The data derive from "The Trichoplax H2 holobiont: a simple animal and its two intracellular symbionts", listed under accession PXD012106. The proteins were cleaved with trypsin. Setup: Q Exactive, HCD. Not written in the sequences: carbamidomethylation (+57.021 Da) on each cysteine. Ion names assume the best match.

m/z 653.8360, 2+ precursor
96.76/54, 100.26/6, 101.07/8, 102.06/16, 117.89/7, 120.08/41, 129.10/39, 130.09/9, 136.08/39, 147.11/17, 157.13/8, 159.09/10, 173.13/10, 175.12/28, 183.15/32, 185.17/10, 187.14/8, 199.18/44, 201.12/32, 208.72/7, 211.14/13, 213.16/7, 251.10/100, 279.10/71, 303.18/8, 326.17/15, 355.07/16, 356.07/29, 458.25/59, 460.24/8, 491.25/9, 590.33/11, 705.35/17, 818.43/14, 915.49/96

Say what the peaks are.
{"136.08": "immonium Y", "173.13": "VT-CO internal", "175.12": "y1", "183.15": "LP-CO internal", "201.12": "VT internal", "211.14": "LP internal", "251.10": "a2", "279.10": "b2", "326.17": "PLD internal", "458.25": "y8^2", "491.25": "y4", "590.33": "y5", "705.35": "y6", "818.43": "y7", "915.49": "y8"}

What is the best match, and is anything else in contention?
#1 DYLPLDVTNTR, almost certain

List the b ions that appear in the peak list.
b2.